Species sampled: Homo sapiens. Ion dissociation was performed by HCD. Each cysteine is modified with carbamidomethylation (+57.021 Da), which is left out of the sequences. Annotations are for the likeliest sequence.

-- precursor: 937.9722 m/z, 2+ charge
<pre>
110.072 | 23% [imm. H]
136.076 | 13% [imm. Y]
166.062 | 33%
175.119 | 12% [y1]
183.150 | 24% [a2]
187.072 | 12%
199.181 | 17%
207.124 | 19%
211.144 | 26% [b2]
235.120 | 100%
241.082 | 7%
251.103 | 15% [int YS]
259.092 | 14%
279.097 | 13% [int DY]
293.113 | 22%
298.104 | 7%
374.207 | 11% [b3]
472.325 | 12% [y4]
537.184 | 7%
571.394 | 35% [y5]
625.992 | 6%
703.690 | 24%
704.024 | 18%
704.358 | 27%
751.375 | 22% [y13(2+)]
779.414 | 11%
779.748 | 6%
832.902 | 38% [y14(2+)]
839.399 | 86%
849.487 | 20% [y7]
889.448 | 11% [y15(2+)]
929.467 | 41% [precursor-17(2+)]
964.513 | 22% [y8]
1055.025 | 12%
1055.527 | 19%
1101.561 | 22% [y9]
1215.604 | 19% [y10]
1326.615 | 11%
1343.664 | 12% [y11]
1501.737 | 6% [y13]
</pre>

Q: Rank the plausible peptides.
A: PLYSAQNHDYDVALLR
Confidence: confident, 99%

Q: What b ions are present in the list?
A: b2 and b3.

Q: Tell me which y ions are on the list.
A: y1, y4, y5, y7, y8, y9, y10, y11, y13, y14 and y15.